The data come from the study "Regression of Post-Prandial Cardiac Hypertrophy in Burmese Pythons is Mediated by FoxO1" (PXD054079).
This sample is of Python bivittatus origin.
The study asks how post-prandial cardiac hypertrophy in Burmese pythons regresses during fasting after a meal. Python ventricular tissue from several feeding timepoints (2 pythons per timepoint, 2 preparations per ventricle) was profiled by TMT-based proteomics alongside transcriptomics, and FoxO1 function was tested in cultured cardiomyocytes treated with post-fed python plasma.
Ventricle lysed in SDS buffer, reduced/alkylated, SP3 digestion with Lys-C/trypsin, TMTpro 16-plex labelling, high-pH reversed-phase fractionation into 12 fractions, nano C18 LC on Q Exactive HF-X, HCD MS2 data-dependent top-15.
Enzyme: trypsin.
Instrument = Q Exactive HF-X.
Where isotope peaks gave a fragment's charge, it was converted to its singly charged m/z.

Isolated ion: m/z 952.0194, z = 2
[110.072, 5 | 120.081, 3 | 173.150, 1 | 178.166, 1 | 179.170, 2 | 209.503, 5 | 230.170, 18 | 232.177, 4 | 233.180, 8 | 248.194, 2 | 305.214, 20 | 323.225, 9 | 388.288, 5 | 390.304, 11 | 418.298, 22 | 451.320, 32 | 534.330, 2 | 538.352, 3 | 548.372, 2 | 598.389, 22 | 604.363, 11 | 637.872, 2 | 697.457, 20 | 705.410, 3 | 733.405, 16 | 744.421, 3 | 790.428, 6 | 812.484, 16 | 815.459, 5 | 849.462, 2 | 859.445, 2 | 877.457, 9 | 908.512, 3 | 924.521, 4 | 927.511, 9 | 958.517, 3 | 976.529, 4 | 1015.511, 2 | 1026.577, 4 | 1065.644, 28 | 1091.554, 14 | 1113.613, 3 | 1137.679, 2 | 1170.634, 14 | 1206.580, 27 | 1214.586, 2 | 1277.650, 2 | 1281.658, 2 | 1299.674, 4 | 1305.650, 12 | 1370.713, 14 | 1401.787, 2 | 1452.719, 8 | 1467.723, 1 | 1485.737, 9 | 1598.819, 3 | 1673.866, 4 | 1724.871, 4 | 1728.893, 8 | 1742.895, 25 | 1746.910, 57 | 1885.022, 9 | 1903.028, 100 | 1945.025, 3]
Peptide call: (+304.21)-IN(+0.98)AEGSVDDVFK(+304.21)
Reliability: confident
Alternative assignments: nothing close
Chemical formula: C72[13C]14H137N15[15N]4O28
Monoisotopic mass: 1902.0232 Da
Error: +0.6 ppm
Matched intensity: 64%
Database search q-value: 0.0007
Organism: Python bivittatus
Stretches of unproven order: none
Fragment ions: immonium F (120.081); whole tag (305.214); a1 (390.304); b1 (418.298); y1 (451.320); y2 (598.389); b3 (604.363); y3 (697.457); a4 (705.410); b4 (733.405); b5 (790.428); y4 (812.484); a6 (849.462); b6-H2O (859.445); b6 (877.457); y5 (927.511); b7-H2O (958.517); b7 (976.529); y6 (1026.577); b8 (1091.554); y7 (1113.613); y8 (1170.634); b9 (1206.580); a10 (1277.650); y9-H2O (1281.658); y9 (1299.674); b10 (1305.650); y10 (1370.713); b11 (1452.719); y11-H2O (1467.723); y11 (1485.737); parent (1903.028)